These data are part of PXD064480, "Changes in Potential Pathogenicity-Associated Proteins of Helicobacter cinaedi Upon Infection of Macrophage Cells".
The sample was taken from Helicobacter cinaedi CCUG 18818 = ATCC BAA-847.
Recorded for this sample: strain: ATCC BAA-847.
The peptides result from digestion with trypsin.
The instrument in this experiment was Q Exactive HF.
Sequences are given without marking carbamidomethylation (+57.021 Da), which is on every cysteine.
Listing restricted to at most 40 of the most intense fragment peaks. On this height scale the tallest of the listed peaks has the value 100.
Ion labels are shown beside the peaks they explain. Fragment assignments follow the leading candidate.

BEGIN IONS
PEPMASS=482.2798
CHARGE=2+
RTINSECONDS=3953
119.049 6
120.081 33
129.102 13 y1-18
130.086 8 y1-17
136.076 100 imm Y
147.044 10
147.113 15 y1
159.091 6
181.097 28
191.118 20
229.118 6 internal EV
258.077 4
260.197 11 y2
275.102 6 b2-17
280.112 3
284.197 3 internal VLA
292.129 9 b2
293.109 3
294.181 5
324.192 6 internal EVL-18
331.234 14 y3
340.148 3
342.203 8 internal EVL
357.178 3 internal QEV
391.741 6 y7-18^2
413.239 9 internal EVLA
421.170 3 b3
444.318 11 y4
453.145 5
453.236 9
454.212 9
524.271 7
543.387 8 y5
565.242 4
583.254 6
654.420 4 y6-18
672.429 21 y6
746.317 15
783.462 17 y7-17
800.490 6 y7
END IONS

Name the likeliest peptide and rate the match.
YQEVLALK
Reliability: 0.99
Other possibilities: -